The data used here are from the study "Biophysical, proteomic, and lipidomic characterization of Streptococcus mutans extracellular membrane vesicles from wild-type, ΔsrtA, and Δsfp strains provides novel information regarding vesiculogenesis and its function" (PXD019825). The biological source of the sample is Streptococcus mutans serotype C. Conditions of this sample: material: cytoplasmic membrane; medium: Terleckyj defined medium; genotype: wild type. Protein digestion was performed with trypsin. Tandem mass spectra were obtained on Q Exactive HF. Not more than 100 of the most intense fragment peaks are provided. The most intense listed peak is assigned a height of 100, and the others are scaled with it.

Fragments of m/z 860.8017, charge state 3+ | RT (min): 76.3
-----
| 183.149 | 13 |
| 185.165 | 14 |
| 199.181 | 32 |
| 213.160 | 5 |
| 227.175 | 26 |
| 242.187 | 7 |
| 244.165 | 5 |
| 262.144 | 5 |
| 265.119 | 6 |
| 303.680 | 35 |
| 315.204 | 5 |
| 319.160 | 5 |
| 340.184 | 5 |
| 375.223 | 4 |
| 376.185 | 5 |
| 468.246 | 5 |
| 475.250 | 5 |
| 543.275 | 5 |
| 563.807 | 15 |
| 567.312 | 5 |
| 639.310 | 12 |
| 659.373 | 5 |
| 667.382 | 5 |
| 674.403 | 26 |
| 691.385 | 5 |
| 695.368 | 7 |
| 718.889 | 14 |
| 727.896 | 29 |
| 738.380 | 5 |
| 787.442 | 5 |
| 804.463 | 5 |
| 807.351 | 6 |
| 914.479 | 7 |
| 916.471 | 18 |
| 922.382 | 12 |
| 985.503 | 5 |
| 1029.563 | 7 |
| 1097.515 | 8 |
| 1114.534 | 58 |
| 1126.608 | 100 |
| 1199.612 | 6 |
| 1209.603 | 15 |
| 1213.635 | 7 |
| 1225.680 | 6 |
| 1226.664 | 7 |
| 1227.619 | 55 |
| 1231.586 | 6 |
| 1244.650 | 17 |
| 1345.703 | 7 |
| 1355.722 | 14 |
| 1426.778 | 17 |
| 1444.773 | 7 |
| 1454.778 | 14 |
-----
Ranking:
1) EATLIRDGEEIKVPIEQVQIGDK (prob. 0.99)
Mods: none | Molecular formula: C112H190N30O39 | Precursor error: +1.0 ppm | Bonds covered: 11 of 22 | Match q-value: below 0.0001 | Source protein: Copper-exporting P-type ATPase (copA, Q8DVP6) | Residues: 235-257 | Species: Streptococcus mutans | Observed mass: 2579.383 Da | Stretches of unproven order: E1-E9, V18-I20, D22-K23
Matched peaks: 199.181 [LI-CO internal]; 227.175 [LI internal]; 242.187 [IK internal]; 262.144 [y2]; 319.160 [y3]; 340.184 [PIE internal]; 468.246 [PIEQ internal]; 543.275 [y5-NH3]; 563.807 [y10++]; 567.312 [PIEQV internal]; 659.373 [y6]; 667.382 [b6-NH3]; 695.368 [PIEQVQ internal]; 718.889 [b13-H2O++]; 727.896 [b13++]; 787.442 [y7]; 916.471 [y8]; 985.503 [b9]; 1029.563 [y9]; 1097.515 [b10-NH3]; 1114.534 [b10]; 1126.608 [y10]; 1209.603 [b11-H2O]; 1225.680 [y11]; 1227.619 [b11]; 1355.722 [b12]; 1454.778 [b13]